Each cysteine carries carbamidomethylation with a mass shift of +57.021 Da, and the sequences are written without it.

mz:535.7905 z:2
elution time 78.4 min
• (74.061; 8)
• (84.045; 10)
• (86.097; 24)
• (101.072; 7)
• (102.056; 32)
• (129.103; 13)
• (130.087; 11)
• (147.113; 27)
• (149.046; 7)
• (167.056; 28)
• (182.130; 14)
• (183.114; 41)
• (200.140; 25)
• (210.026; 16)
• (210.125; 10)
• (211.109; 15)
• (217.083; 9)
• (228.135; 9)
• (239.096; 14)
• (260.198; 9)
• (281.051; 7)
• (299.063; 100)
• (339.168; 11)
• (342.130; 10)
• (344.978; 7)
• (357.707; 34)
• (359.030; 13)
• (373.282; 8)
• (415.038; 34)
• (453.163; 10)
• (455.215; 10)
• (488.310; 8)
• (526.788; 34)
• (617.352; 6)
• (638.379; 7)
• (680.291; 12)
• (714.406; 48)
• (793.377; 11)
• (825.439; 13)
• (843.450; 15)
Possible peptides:
* QVEPEDLLK: confident, 99%
PTMs: none; Formula: C47H79N11O17; Bonds covered: 7 of 8; Precursor neutral mass: 1069.566 Da; Stretches of unproven order: Q1-V2
What each peak is:
• (74.061; 8) none
• (84.045; 10) E-H2O immonium
• (86.097; 24) L/I immonium
• (101.072; 7) a1
• (102.056; 32) E immonium
• (129.103; 13) y1-H2O
• (130.087; 11) y1-NH3
• (147.113; 27) y1
• (149.046; 7) none
• (167.056; 28) none
• (182.130; 14) none
• (183.114; 41) none
• (200.140; 25) a2
• (210.026; 16) none
• (210.125; 10) b2-H2O
• (211.109; 15) b2-NH3
• (217.083; 9) none
• (228.135; 9) b2
• (239.096; 14) none
• (260.198; 9) y2
• (281.051; 7) none
• (299.063; 100) none
• (339.168; 11) b3-H2O
• (342.130; 10) int(PED)
• (344.978; 7) none
• (357.707; 34) y6 2+
• (359.030; 13) none
• (373.282; 8) y3
• (415.038; 34) none
• (453.163; 10) none
• (455.215; 10) int(VEPE)
• (488.310; 8) y4
• (526.788; 34) prec-H2O 2+
• (617.352; 6) y5
• (638.379; 7) none
• (680.291; 12) b6-H2O
• (714.406; 48) y6
• (793.377; 11) b7-H2O
• (825.439; 13) y7-H2O
• (843.450; 15) y7

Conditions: Proteolysis was carried out with trypsin. Which instrument? Q Exactive.